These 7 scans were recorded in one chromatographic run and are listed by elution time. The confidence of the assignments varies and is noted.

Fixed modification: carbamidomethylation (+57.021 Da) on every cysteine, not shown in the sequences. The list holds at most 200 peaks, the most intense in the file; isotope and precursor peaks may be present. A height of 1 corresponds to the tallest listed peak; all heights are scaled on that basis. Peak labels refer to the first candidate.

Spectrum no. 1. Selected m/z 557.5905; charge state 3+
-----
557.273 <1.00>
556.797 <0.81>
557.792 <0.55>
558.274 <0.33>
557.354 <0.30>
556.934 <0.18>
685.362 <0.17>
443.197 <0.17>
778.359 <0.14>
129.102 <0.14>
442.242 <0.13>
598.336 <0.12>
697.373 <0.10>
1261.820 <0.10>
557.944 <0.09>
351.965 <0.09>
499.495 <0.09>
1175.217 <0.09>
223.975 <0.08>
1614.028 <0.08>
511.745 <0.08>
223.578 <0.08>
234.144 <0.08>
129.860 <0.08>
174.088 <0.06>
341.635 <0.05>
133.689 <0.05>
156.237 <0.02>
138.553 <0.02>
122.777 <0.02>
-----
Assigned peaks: y1-H2O = 129.102; a2 = 174.088; y2 = 234.144; b7++ = 341.635; y4 = 442.242; y6 = 598.336; y7 = 685.362; y16++ = 778.359
Candidate: NSDNGHGTTTSGVAHSK with an M+1 precursor
Confidence: 90%
Other candidates: none
Share of listed intensity explained: 17% | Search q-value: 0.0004 | From protein: Glycine-rich protein (PP_2172, Q88KW7) | Position in protein: 95-111 | Protein's organism: Pseudomonas putida | Residues whose order the peaks leave open: S2-G7, G12-V13, A14-H15, S16-K17

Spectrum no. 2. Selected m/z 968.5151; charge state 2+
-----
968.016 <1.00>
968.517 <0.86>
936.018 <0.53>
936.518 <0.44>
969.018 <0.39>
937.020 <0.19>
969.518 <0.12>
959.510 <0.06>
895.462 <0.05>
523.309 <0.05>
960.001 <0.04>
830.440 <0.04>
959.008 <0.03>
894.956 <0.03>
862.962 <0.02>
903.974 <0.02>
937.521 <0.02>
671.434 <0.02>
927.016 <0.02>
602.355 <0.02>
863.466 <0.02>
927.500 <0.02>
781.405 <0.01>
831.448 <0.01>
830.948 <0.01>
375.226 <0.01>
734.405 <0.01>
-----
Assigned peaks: y3 = 375.226; b4 = 523.309; y6 = 602.355; b6 = 734.405; b16++ = 830.440; b16++ 13C = 830.948; b16++ 13C2 = 831.448; b17++ = 894.956; b17++ 13C = 895.462; precursor-CH4SO++ = 936.018; precursor-CH4SO++ 13C = 936.518; precursor-CH4SO++ 13C2 = 937.020; precursor-CH4SO++ 13C3 = 937.521; precursor-H2O++ = 959.008; precursor-NH3++ = 959.510; precursor++ = 968.016; precursor++ 13C = 968.517; precursor++ 13C2 = 969.018; precursor++ 13C3 = 969.518
Candidate: RHTKPNPM(ox)AGVQGGIVEK with an M+1 precursor
Confidence: 70%
Other candidates: RHTKPNPMSGVQGGIVEK with an M+1 precursor 20%
The evidence is split between these peptides.

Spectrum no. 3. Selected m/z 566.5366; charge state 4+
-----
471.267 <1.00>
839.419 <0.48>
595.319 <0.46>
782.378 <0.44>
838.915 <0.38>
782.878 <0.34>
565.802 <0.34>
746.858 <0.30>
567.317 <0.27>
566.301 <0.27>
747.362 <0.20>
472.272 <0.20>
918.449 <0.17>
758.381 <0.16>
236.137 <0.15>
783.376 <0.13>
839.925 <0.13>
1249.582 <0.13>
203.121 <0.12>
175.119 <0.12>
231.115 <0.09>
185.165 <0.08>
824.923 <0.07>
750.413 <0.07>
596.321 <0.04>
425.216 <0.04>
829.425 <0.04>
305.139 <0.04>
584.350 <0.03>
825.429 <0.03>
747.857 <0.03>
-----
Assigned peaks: y1 = 175.119; a2 = 203.121; b2 = 231.115; y3 = 425.216; y5 = 595.319; y5 13C = 596.321; y6 = 758.381; y7 = 829.425; b12 = 1249.582
Candidate: VMVIAPHADDAELAAYGLYSR with an M+1 precursor
Confidence: 90%
Other candidates: none
Share of listed intensity explained: 19% | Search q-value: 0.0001 | From protein: Uncharacterized protein (PP_4941, Q88D86) | Position in protein: 181-201 | Protein's organism: Pseudomonas putida | Residues whose order the peaks leave open: V1-M2, V3-E12, L13-A14, G17-L18, Y19-S20

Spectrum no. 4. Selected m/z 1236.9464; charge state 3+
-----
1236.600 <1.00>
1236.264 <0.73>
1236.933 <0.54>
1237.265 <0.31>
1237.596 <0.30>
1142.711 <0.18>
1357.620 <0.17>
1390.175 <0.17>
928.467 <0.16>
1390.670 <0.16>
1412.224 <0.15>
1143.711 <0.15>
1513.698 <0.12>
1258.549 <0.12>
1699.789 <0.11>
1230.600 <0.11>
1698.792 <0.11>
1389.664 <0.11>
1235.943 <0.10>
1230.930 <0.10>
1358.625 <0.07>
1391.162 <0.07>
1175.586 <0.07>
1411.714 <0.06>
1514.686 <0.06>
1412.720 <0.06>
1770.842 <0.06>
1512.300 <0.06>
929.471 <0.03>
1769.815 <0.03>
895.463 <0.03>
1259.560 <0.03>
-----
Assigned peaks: b18++ = 895.463; b9 = 928.467; b9 13C = 929.471; y10 = 1258.549; y10 13C = 1259.560; y11 = 1357.620; y11 13C = 1358.625; y26++ = 1389.664; y26++ 13C = 1390.175; y26++ 13C2 = 1390.670; y26++ 13C3 = 1391.162; y13 = 1513.698; y15 = 1698.792; y15 13C = 1699.789; y16 = 1769.815
Candidate: NDSVGDKVLPISIHGDAAFAGQGVVMETFQMSQTR with an M+3 precursor
Confidence: 30%
Other candidates: NDTVGDKVVPISIHGDAAFAGQGVVMETFQMSQTR with an M+3 precursor 30%
The evidence is split between these peptides.

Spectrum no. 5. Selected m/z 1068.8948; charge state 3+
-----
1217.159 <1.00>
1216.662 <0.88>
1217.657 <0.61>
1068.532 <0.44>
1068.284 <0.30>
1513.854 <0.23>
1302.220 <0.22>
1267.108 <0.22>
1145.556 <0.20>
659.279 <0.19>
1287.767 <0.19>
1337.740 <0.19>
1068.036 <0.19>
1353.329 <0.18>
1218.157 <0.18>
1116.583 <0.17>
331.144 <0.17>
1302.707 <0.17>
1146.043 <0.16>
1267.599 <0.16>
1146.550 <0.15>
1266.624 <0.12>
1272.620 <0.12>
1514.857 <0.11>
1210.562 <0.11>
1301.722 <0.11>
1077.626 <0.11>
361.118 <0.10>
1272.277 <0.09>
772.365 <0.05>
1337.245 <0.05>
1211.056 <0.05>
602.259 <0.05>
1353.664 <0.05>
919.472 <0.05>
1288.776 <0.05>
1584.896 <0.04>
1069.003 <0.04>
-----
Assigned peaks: b3 = 331.144; CAE internal = 361.118; b6 = 602.259; b7 = 659.279; b8 = 772.365; y11 = 1077.626; y25++ = 1216.662; y25++ 13C = 1217.159; y25++ 13C2 = 1217.657; y25++ 13C3 = 1218.157; y13 = 1287.767; y13 13C = 1288.776; y27++ = 1301.722; y27++ 13C = 1302.220; y28++ = 1337.245; y28++ 13C = 1337.740; y15 = 1513.854; y15 13C = 1514.857; y16 = 1584.896
Candidate: AVCAEAGIPLAGGHSIDAPEPIFGLAVTGVVSK with an M+1 precursor
Confidence: 90%
Other candidates: none
Share of listed intensity explained: 60% | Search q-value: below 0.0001 | From protein: Selenide, water dikinase (selD, P59392) | Position in protein: 126-158 | Protein's organism: Pseudomonas putida | Residues whose order the peaks leave open: A1-C3, A4-E5, P9-D17, P19-E20, P21-I22, F23-K33

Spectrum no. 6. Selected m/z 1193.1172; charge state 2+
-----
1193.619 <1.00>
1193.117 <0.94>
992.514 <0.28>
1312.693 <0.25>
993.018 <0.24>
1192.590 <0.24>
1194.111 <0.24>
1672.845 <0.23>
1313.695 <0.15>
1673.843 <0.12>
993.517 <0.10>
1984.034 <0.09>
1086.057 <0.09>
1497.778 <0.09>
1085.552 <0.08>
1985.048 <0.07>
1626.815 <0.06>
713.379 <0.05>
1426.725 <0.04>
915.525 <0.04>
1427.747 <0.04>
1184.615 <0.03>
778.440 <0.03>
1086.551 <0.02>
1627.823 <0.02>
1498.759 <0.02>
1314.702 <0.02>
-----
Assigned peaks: y8 = 915.525; y17++ = 992.514; y17++ 13C = 993.018; y17++ 13C2 = 993.517; y18++ = 1085.552; y18++ 13C = 1086.057; y18++ 13C2 = 1086.551; y11 = 1312.693; y11 13C = 1313.695; y11 13C2 = 1314.702; y12 = 1426.725; y13 = 1497.778; y14 = 1626.815; y14 13C = 1627.823; y17 = 1984.034; y17 13C = 1985.048
Candidate: TLWPFLEANPHYLQSGILER with an M+1 precursor
Confidence: 90%
Other candidates: none
Share of listed intensity explained: 36% | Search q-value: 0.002 | From protein: Glutamate dehydrogenase (gdhA, Q88Q23) | Position in protein: 35-54 | Protein's organism: Pseudomonas putida | Residues whose order the peaks leave open: T1-L2, P4-L6, P10-Y12, L13-R20

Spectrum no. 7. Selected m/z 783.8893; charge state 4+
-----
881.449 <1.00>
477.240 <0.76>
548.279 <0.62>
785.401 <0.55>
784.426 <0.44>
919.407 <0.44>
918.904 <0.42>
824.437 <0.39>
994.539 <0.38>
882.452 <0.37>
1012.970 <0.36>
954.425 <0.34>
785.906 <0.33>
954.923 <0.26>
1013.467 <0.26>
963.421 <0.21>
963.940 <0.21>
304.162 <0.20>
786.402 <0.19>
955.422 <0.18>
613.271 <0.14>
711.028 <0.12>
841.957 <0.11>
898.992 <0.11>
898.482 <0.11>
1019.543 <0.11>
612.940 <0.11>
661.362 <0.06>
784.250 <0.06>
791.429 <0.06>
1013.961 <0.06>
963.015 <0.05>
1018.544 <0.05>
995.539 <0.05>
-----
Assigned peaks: y5 = 477.240; y6 = 548.279; y7 = 661.362; y8 = 824.437; y9 = 881.449; y9 13C = 882.452; b17-H2O++ = 918.904; b17-H2O++ 13C = 919.407; b18-H2O++ = 954.425; b18-H2O++ 13C = 954.923; b18-H2O++ 13C2 = 955.422; b18++ = 963.421; y10 = 994.539; y10 13C = 995.539; b19++ = 1012.970; b19++ 13C = 1013.467; b19++ 13C2 = 1013.961
Candidate: FWVAEHHNMDGIASSATAVLIGYLAGGTSR with an M+1 precursor
Confidence: 90%
Other candidates: none
Share of listed intensity explained: 68% | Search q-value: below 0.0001 | From protein: Luciferase-like monooxygenase (PP_0088, Q88RP1) | Position in protein: 45-74 | Protein's organism: Pseudomonas putida | Residues whose order the peaks leave open: F1-A18, G26-R30

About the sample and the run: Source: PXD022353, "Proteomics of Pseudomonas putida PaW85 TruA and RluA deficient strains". Sampled organism(s): Pseudomonas putida KT2440. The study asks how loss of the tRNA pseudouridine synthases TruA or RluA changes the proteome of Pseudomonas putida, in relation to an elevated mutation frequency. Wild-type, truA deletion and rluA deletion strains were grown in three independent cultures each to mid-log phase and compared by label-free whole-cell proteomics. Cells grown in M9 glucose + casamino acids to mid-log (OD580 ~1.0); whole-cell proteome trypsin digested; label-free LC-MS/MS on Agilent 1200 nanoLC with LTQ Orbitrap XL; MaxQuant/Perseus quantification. Sample conditions: strain: PaW85 (KT2440 isogenic); material: whole cells; genotype: wild type; medium: M9 glucose + casamino acids; time: mid-log phase. The digestion used trypsin. The peptides were measured on LTQ Orbitrap XL.